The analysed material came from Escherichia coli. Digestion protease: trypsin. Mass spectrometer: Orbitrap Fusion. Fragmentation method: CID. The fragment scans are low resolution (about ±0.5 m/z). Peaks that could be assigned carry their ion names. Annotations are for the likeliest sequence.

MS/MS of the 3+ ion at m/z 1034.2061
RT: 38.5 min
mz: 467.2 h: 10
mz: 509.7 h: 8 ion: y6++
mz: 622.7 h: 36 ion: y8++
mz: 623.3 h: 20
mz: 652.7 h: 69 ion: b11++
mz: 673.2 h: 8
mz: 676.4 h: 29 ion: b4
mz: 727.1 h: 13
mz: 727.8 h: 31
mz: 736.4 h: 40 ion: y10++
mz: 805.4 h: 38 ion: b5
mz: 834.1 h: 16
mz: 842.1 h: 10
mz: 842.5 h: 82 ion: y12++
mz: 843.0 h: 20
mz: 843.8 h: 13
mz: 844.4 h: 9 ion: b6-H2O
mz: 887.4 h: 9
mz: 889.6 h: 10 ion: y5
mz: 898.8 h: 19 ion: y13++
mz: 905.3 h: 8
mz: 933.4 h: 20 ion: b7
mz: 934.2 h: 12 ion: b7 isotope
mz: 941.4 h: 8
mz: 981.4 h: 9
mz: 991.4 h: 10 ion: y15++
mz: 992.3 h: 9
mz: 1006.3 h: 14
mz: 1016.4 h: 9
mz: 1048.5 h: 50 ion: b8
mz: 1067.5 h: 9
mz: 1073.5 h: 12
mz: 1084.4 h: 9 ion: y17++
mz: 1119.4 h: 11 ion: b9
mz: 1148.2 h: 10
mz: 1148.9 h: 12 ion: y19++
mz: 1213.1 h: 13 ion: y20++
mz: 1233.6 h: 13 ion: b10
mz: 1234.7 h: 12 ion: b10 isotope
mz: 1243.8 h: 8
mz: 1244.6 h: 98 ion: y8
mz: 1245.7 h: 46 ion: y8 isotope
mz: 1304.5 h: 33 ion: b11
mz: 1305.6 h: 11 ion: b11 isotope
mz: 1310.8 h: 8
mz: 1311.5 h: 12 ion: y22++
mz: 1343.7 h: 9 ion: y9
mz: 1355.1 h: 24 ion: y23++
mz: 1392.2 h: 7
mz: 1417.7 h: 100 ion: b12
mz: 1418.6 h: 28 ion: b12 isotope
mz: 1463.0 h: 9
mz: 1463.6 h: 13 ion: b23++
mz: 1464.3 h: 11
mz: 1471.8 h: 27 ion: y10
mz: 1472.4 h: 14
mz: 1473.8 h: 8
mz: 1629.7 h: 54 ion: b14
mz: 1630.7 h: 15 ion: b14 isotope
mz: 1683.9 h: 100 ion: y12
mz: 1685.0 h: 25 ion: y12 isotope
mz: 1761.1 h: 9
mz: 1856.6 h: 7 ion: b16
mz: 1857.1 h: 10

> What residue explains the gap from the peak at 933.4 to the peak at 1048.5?
Gap 115.1: aspartate (D), residue mass 115.0.

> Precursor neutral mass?
Multiplying (m/z − 1.00728) by 3 gives a neutral mass of 3099.596 Da.

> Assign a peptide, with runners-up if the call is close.
[TMT6plex]-YSPVEGADANALPDQVPEEVK[TMT6plex]EER
Assignment confidence: 99%

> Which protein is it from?
Ribosomal protein uS12 methylthiotransferase RimO (rimO, P0AEI5), residues 336 to 359.

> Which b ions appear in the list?
b4, b5, b7, b8, b9, b10, b11, b12, b14, b16 and b23.